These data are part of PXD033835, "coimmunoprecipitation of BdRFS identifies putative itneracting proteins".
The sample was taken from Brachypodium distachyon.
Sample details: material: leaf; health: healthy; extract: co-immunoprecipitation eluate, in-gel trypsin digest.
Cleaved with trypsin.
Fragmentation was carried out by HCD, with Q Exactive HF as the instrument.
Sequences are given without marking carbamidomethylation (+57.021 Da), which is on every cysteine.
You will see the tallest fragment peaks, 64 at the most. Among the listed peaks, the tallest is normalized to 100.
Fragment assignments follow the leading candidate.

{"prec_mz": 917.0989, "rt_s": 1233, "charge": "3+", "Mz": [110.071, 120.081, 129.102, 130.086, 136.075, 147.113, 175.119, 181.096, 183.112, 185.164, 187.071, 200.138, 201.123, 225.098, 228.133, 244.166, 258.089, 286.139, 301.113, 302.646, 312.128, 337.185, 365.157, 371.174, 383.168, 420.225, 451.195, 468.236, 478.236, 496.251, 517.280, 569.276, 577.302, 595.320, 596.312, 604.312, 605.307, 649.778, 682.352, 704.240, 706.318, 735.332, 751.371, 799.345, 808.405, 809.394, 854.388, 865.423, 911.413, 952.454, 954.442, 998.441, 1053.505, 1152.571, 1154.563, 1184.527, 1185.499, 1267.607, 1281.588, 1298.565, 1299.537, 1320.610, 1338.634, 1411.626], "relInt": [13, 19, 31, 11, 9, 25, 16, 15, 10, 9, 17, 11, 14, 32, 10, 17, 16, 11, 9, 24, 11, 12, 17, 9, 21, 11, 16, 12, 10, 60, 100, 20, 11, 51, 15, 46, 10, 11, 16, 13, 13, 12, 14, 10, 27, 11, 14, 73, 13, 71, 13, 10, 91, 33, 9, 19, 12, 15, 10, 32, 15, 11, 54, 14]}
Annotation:
110.071  imm. H
120.081  imm. F
129.102  y(1)-H2O+
130.086  y(1)-NH3+
147.113  y(1)+
183.112  internal-VT-H2O
187.071  internal-GE
200.138  internal-NI-CO
201.123  internal-VT
225.098  b(2)+
228.133  internal-NI
258.089  internal-PC
286.139  internal-GEV
301.113  internal-GEN
312.128  b(3)+
365.157  b(4)-H2O+
371.174  internal-PCL
383.168  b(4)+
420.225  y(3)+
478.236  b(5)-H2O+
496.251  b(5)+
517.280  y(4)+
577.302  b(6)-H2O+
595.320  b(6)+
604.312  y(5)+
649.778  b(14)++
682.352  b(7)+
706.318  b(15)++
751.371  y(6)+
799.345  b(17)++
808.405  y(7)+
854.388  b(9)+
865.423  y(8)+
911.413  b(10)+
952.454  y(9)+
998.441  b(11)+
1053.505  y(10)+
1152.571  y(11)+
1184.527  b(13)+
1298.565  b(14)+
1320.610  y(13)-H2O+
1338.634  y(13)+
1411.626  b(15)+
Possible peptides:
1) SHSAIVSGDGSGENIGEVTSGGFSPCLK, probability 99%
PTMs: only the fixed ones | Molecular formula: C114H181N33O44S | Monoisotopic mass: 2748.2661 Da | Protein: Aminomethyltransferase (LOC100824957, I1J202) | Position in protein: 338-365 | Neutral mass: 2748.275 Da | Residues the ladder does not order: S1-H2, G8-D9, G12-E13, G16-E17, C26-L27